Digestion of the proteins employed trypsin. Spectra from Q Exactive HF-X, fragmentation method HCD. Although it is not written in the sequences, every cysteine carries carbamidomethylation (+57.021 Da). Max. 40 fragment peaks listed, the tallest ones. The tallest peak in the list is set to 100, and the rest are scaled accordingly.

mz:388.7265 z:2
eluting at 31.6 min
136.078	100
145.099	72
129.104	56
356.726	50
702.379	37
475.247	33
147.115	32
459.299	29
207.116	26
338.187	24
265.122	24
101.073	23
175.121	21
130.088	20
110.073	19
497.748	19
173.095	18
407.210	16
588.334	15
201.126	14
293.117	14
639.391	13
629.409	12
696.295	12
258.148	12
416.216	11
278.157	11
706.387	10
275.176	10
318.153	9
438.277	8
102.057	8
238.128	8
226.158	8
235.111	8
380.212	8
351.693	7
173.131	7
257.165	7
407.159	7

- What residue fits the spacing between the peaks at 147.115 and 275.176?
  The two peaks differ by 128.061; this matches glutamine (Q), residue mass 128.059.

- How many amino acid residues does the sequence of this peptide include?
  Residues: 7.

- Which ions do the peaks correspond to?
  y1 +K 147.115; y2 +Q 275.176; y4 +AL 459.299; y6 +GI 629.409; b3 +M(+15.99)GI 318.153; y1-H2O 129.104; y1-NH3 130.088; y2-H2O 257.165; y2-NH3 258.148; b5-CH4SO 438.277; prec-CH4SO++ 356.726; prec-NH3++ 380.212; immonium Q 101.073

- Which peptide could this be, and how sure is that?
  M(+15.99)GIALQK
Estimated confidence: almost certain

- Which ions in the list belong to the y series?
  y1, y2, y4 and y6.

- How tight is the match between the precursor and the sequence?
  The error is +15.7 ppm, given a calculated m/z of 388.7204.

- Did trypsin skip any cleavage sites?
  There are none.